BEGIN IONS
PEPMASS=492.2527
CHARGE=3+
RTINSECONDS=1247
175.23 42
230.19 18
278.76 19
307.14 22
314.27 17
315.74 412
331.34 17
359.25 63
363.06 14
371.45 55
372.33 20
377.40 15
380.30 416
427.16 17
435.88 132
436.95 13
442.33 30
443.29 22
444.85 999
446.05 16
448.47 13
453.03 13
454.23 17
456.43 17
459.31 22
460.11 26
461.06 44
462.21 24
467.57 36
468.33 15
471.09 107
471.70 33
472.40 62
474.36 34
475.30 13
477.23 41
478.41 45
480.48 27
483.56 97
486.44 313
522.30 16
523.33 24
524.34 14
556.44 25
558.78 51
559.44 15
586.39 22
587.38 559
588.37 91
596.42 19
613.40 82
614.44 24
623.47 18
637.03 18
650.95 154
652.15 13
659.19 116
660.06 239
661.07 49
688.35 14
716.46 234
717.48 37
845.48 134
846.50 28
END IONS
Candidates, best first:
1. [TMT6plex]-ELDEEGNQRR 99%
Mods: a TMT 6/10/11-plex tag on the N-terminus; Elemental formula: C56[13C]4H100N19[15N]O23; Error: -0.8 ppm; Matched intensity: 73%; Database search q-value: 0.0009; Protein: Rho-associated protein kinase 1 (ROCK1, Q13464); Location: 466-475; Species: Homo sapiens
Fragment annotation: [(175.23, "y1"), (315.74, "y5++"), (359.25, "b1"), (380.30, "y6++"), (435.88, "y7-H2O++"), (442.33, "y3-NH3"), (444.85, "y7++"), (459.31, "y3"), (472.40, "b2"), (486.44, "prec-H2O+++"), (556.44, "y4-NH3"), (558.78, "y9++"), (587.38, "b3"), (588.37, "b3 iso1"), (613.40, "y5-NH3"), (614.44, "y5-NH3 iso1"), (650.95, "b9++"), (716.46, "b4"), (717.48, "b4 iso1"), (845.48, "b5"), (846.50, "b5 iso1")]

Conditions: The sample was prepared from Homo sapiens. Proteins were cut into peptides with trypsin. Fragment spectra were generated by CID and measured on Orbitrap Fusion Lumos. Low-resolution MS/MS; allow 0.5 m/z on fragment masses.